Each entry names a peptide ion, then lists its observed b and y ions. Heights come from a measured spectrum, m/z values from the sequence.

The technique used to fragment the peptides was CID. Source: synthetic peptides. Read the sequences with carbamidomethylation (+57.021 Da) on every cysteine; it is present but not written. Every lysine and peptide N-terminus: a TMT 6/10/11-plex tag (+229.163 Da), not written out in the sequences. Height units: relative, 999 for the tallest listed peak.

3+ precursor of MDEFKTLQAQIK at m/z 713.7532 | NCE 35
1650.893, 10 (b10)
1522.834, 30 (b9)
1451.797, 10 (b8)
1323.738, 40 (b7)
1210.654, 10 (b6)
1109.607, 20 (b5)
1030.646, 150 (y7)
929.598, 180 (y6)
890.024, 250 (y11^2+)
882.492, 100 (b11^2+)
832.511, 579 (y10^2+)
825.950, 490 (b10^2+)
816.514, 480 (y5)
767.990, 20 (y9^2+)
761.921, 589 (b9^2+)
752.349, 90 (b4)
726.402, 999 (b8^2+)
694.456, 120 (y8^2+)
688.456, 689 (y4)
662.373, 799 (b7^2+)
617.418, 420 (y3)
605.831, 639 (b6^2+)
605.280, 10 (b3)
555.307, 400 (b5^2+)
489.360, 400 (y2)
476.238, 669 (b2)
376.276, 539 (y1)
361.211, 110 (b1)
344.731, 70 (y4^2+)

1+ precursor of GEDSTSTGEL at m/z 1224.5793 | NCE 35
1093.485, 999 (b9)
964.442, 200 (b8)
907.421, 200 (b7)
806.373, 180 (b6)
719.341, 180 (b5)
618.293, 120 (b4)
531.261, 659 (b3)
416.234, 80 (b2)

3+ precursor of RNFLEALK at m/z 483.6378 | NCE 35
1073.630, 20 (b7)
960.546, 30 (b6)
949.592, 30 (y6)
889.509, 50 (b5)
802.524, 30 (y5)
760.467, 30 (b4)
689.440, 220 (y4)
647.383, 879 (b3)
560.397, 529 (y3)
537.319, 90 (b7^2+)
500.314, 10 (b2)
489.360, 310 (y2)
475.300, 20 (y6^2+)
445.258, 999 (b5^2+)
401.765, 10 (y5^2+)
386.271, 30 (b1)
380.737, 140 (b4^2+)
376.276, 430 (y1)
345.223, 20 (y4^2+)
324.195, 140 (b3^2+)
280.702, 10 (y3^2+)
250.661, 90 (b2^2+)
245.184, 40 (y2^2+)
193.639, 30 (b1^2+)

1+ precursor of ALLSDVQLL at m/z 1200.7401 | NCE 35
1069.646, 999 (b8)
956.561, 709 (b7)
900.540, 10 (y8)
828.503, 380 (b6)
729.434, 659 (b5)
614.407, 70 (b4)
527.375, 110 (b3)
414.291, 70 (b2)

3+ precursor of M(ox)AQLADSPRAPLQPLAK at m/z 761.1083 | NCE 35
995.645, 67 (y7)
953.525, 133 (b16^2+)
875.449, 333 (b6)
812.938, 133 (b13^2+)
796.970, 67 (y13^2+)
703.938, 999 (y11^2+)
657.450, 133 (y4)

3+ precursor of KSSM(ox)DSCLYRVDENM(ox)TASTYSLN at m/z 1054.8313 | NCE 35
1515.717, 73 (b22^2+)
1460.621, 73 (y13)
1459.175, 219 (b21^2+)
1415.659, 512 (b20^2+)
1383.701, 244 (b8)
1361.553, 49 (y12)
1334.127, 341 (b19^2+)
1283.603, 366 (b18^2+)
1270.617, 24 (b7)
1246.526, 49 (y11)
1240.087, 999 (b17^2+)
1204.568, 244 (b16^2+)
1154.045, 171 (b15^2+)
1117.483, 49 (y10)
1080.527, 146 (b14^2+)
1023.555, 366 (b5)
1003.440, 24 (y9)
958.984, 609 (b12^2+)
946.938, 49 (y16^2+)
908.528, 49 (b4)
901.471, 292 (b11^2+)
890.396, 244 (y15^2+)
856.405, 341 (y8)
851.936, 122 (b10^2+)
773.886, 73 (b9^2+)
761.492, 24 (b3)
755.357, 24 (y7)
692.354, 49 (b8^2+)
684.320, 49 (y6)
635.812, 24 (b7^2+)
597.288, 24 (y5)
587.428, 49 (b1)
512.281, 414 (b5^2+)
496.240, 49 (y4)

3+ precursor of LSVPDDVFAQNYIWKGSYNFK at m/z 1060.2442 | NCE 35
1877.964, 52 (b14)
1763.989, 34 (y10)
1691.884, 52 (b13)
1600.925, 69 (y9)
1578.800, 34 (b12)
1487.841, 190 (y8)
1418.739, 310 (y20^2+)
1415.737, 52 (b11)
1402.228, 52 (b20^2+)
1375.223, 103 (y19^2+)
1328.694, 138 (b19^2+)
1325.689, 999 (y18^2+)
1301.762, 190 (y7)
1277.163, 17 (y17^2+)
1271.673, 17 (b18^2+)
1219.649, 344 (y16^2+)
1190.141, 69 (b17^2+)
1173.635, 69 (b9)
1162.136, 448 (y15^2+)
1146.625, 86 (b16^2+)
1118.114, 310 (b15^2+)
1112.601, 103 (y14^2+)
1102.598, 86 (b8)
1039.067, 396 (y13^2+)
1003.549, 121 (y12^2+)
955.530, 138 (b7)
944.504, 344 (y6)
939.519, 155 (y11^2+)
887.482, 121 (y5)
882.498, 86 (y10^2+)
856.461, 310 (b6)
800.450, 172 (y4)
744.424, 155 (y8^2+)
741.434, 172 (b5)
651.385, 69 (y7^2+)
637.387, 52 (y3)
626.407, 17 (b4)
529.355, 258 (b3)
523.344, 69 (y2)
430.286, 172 (b2)
376.276, 86 (y1)
343.254, 69 (b1)

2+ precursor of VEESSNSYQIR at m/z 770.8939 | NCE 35
1366.669, 430 (b10)
1253.585, 559 (b9)
1212.549, 999 (y10)
1125.526, 320 (b8)
1083.506, 729 (y9)
962.463, 480 (b7)
954.464, 919 (y8)
875.431, 320 (b6)
867.432, 260 (y7)
780.400, 110 (y6)
666.357, 160 (y5)
587.324, 739 (b3)
579.325, 130 (y4)
542.257, 20 (y9^2+)
458.281, 679 (b2)
416.262, 60 (y3)
329.239, 430 (b1)
288.203, 40 (y2)

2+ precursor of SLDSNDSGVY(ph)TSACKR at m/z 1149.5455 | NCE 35
1753.778, 300 (y13)
1666.746, 10 (y12)
1606.683, 10 (b13)
1552.703, 30 (y11)
1535.646, 20 (b12)
1437.676, 619 (y10)
1350.644, 50 (y9)
1347.567, 40 (b10)
1293.622, 20 (y8)
1194.554, 90 (y7)
1104.537, 260 (b9)
1062.490, 70 (b15^2+)
1005.469, 70 (b8)
991.448, 90 (y15^2+)
951.524, 100 (y6)
948.447, 80 (b7)
934.906, 40 (y14^2+)
877.393, 180 (y13^2+)
861.415, 999 (b6)
850.477, 60 (y5)
833.877, 40 (y12^2+)
763.445, 80 (y4)
746.388, 30 (b5)
719.342, 60 (y10^2+)
692.407, 20 (y3)
675.826, 10 (y9^2+)
647.315, 10 (y8^2+)
632.345, 40 (b4)
545.313, 689 (b3)
532.377, 30 (y2)
430.286, 60 (b2)

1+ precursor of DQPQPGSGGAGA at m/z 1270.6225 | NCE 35
1181.575, 190 (b11)
1124.553, 390 (b10)
1053.516, 190 (b9)
996.495, 200 (b8)
939.473, 200 (b7)
926.433, 60 (y11)
852.441, 110 (b6)
798.374, 330 (y10)
795.420, 30 (b5)
701.321, 20 (y9)
698.367, 999 (b4)
573.263, 509 (y8)
570.308, 60 (b3)
473.256, 220 (b2)

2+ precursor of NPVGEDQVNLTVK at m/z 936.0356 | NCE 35
1527.858, 829 (y12)
1495.795, 190 (b12)
1430.805, 50 (y11)
1396.727, 150 (b11)
1331.737, 410 (y10)
1295.679, 200 (b10)
1274.715, 90 (y9)
1182.595, 190 (b9)
1145.673, 290 (y8)
1068.552, 300 (b8)
1030.646, 759 (y7)
969.484, 220 (b7)
902.587, 160 (y6)
841.425, 999 (b6)
803.519, 460 (y5)
764.433, 360 (y12^2+)
726.398, 330 (b5)
689.476, 210 (y4)
597.356, 100 (b4)
576.392, 430 (y3)
540.334, 290 (b3)
475.344, 280 (y2)
441.266, 100 (b2)
376.276, 509 (y1)
344.213, 539 (b1)

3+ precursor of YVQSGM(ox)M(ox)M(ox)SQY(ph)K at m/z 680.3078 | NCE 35
1292.552, 80 (b9)
1205.520, 270 (b8)
1128.467, 60 (y6)
1058.485, 380 (b7)
981.431, 70 (y5)
911.449, 549 (b6)
834.396, 519 (y4)
823.845, 330 (y11^2+)
774.311, 110 (y10^2+)
764.414, 200 (b5)
747.364, 70 (y3)
710.281, 490 (y9^2+)
707.393, 190 (b4)
666.765, 200 (y8^2+)
638.255, 529 (y7^2+)
620.361, 829 (b3)
619.305, 999 (y2)
564.737, 440 (y6^2+)
492.302, 370 (b2)
491.219, 280 (y5^2+)
417.702, 569 (y4^2+)
393.234, 90 (b1)
376.276, 819 (y1)
374.186, 240 (y3^2+)
310.156, 10 (y2^2+)

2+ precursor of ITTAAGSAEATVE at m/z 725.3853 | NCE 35
1203.642, 999 (b11)
1102.594, 999 (b10)
902.514, 999 (b8)

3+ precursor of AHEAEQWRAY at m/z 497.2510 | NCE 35
1052.480, 20 (y8)
923.437, 150 (y7)
895.447, 10 (b6)
852.400, 380 (y6)
767.389, 120 (b5)
723.357, 430 (y5)
654.836, 999 (b9^2+)
638.346, 140 (b4)
619.317, 140 (b8^2+)
595.299, 689 (y4)
567.309, 200 (b3)
541.267, 110 (b7^2+)
526.743, 40 (y8^2+)
462.222, 40 (y7^2+)
448.227, 879 (b6^2+)
438.266, 629 (b2)
426.704, 50 (y6^2+)
409.219, 240 (y3)
384.198, 909 (b5^2+)
362.182, 70 (y5^2+)
319.677, 889 (b4^2+)
301.207, 80 (b1)
298.153, 20 (y4^2+)
284.158, 809 (b3^2+)
253.118, 50 (y2)
219.637, 120 (b2^2+)
182.081, 190 (y1)